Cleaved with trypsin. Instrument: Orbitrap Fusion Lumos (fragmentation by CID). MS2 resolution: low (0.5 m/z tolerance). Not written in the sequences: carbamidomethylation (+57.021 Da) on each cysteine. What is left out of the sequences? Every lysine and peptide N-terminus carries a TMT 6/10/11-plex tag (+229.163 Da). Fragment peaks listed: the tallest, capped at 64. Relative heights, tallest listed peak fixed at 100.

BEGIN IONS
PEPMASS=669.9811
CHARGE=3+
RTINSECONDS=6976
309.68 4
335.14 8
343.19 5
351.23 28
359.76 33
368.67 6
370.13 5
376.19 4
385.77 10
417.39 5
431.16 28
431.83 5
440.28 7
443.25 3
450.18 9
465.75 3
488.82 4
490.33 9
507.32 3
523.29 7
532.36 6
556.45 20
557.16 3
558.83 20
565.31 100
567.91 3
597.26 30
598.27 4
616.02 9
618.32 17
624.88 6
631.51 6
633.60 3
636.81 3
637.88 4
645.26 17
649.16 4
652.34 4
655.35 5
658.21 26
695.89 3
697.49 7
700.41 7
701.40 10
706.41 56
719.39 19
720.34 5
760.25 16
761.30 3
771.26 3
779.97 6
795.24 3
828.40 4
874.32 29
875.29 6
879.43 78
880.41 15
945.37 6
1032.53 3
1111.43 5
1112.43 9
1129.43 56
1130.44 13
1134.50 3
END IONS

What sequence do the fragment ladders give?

The neutral mass is 2006.921 Da for the 3+ precursor at m/z 669.9811.

y ions read from the C-terminal end; the starting point is water plus a proton (19.018):
y2 335.14: +316.12 = a gap that may be C(+57.02) + R (this step gives no order)
y3 450.18: +115.04 = D
y4 597.26: +147.08 = F
y5 760.25: +162.99 = Y
y6 874.32: +114.07 = N
y7 945.37: +71.05 = A
y8 1032.53: +87.16 = S
y9 1129.43: +96.90 = P
Spacing between the final y ion and MH+: 878.50 = a gap of unknown composition

b series, read from the N-terminus, beginning at a proton (1.007):
b1 343.19: +342.18 = L/I with the terminal +229.16
b2 490.33: +147.14 = F
b3 618.32: +127.99 = Q
b4 719.39: +101.07 = T
b5 879.43: +160.04 = C(+57.02)
b 1134.50: +255.07 = a gap that may be R + V (this step gives no order)

These steps get as far as LFQTCPSANYFD<gap 316.12>, leaving the gaps open. Read L as L or I.

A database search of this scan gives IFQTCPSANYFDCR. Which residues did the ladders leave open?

C(+57.02)R weighs 316.132, for the gap of 316.12.
The peptide's calculated mass is 2006.918 Da.

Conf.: 0.99
Fragment ions: 335.14 -> y2+, 343.19 -> b1+, 450.18 -> y3+, 490.33 -> b2+, 523.29 -> b7-H2O++, 532.36 -> b7++, 558.83 -> b8-H2O++, 565.31 -> y9++, 567.91 -> b8++, 597.26 -> y4+, 598.27 -> y4+ 13C, 616.02 -> b9-H2O++, 618.32 -> b3+, 624.88 -> b9++, 645.26 -> y10++, 695.89 -> y11++, 701.40 -> b4-H2O+, 706.41 -> b10++, 719.39 -> b4+, 720.34 -> b4+ 13C, 760.25 -> y5+, 761.30 -> y5+ 13C, 779.97 -> b11++, 828.40 -> b12-H2O++, 874.32 -> y6+, 875.29 -> y6+ 13C, 879.43 -> b5+, 880.41 -> b5+ 13C, 945.37 -> y7+, 1032.53 -> y8+, 1111.43 -> y9-H2O+, 1112.43 -> y9-NH3+, 1129.43 -> y9+, 1130.44 -> y9+ 13C, 1134.50 -> b8+